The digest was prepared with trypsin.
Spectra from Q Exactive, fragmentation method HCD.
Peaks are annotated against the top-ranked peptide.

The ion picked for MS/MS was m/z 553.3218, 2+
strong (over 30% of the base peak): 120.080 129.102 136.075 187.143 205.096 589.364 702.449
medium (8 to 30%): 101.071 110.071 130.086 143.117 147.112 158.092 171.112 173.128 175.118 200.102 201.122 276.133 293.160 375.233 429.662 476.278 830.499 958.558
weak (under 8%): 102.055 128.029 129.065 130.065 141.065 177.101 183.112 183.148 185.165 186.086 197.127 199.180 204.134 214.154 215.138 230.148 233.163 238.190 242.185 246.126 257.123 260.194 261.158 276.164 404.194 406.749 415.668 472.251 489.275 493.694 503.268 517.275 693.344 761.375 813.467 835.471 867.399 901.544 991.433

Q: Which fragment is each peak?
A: y1 +R 175.118, y3 +SL 375.233, y4 +T 476.278, y5 +L 589.364, y6 +I 702.449, y7 +Q 830.499, y8 +A 901.544, y9 +G 958.558, b2 +FG 205.096, b3 +A 276.133, b4 +Q 404.194, b5 +I 517.275, y1-NH3 158.092, y7-H2O²⁺ 406.749, a2 177.101, int(GA) 129.065, int(SL-CO) 173.128, int(SL-H2O) 183.112, int(LT-CO) 187.143, int(LT-H2O) 197.127, int(AQ) 200.102, int(SL) 201.122, int(LT) 215.138, int(GAQ) 257.123, imm. Q 101.071, imm. F 120.080

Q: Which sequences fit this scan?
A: FGAQILTSLR
ID confidence: 0.99

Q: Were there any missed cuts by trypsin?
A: None were missed.

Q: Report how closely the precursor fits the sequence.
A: The expected m/z is 553.3218, making the error -0.1 ppm.

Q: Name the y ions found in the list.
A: y1, y3, y4, y5, y6, y7, y8 and y9.